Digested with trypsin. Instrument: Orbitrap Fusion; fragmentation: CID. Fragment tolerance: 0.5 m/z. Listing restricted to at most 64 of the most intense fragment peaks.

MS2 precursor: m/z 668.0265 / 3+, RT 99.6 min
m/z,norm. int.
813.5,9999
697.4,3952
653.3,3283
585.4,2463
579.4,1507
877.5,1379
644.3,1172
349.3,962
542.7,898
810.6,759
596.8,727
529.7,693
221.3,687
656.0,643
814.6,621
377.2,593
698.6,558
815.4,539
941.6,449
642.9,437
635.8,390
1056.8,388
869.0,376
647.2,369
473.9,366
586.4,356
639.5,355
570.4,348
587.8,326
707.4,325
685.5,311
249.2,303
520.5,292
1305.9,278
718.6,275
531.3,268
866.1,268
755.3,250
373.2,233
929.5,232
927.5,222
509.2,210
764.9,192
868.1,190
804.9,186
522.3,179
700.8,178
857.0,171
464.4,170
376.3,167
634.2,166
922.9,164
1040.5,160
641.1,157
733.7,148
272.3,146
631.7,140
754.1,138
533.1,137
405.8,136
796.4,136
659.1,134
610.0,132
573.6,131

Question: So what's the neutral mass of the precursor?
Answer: Applying (m/z − 1.00728) × 3 yields 2001.058 Da.

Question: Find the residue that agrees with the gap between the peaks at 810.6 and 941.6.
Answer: Gap 131.0: methionine (M), residue mass 131.0.

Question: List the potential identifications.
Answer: TFQPDK(tmt)DMLPNLTPR, high, 99%

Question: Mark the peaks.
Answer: y12^2 813.5; y6 697.4; b9^2 653.3; y13^3 585.4; y13-H2O^3 579.4; y13^2 877.5; b9-H2O^2 644.3; a3 or y6^2 349.3; y12^3 542.7; y7 810.6; b8^2 596.8; a2 221.3; b3 377.2; y8 941.6; y9 1056.8; b6^2 473.9; b8-H2O^2 587.8; y10^2 707.4; b2 249.2; b9 1305.9; b7^2 531.3; b13^2 866.1; y3 373.2; b6-NH3 929.5

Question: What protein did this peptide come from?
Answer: dihydropyrimidine dehydrogenase (NADP(+)) (PAPYR_2780, A0ABQ8UP25), residues 567 to 581.

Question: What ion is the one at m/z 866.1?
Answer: Assignment for m/z 866.1: b13^2, i.e. the first 13 residues (TFQPDKDMLPNLT), charge 2+.

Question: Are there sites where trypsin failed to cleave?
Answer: The peptide has 1, after K6.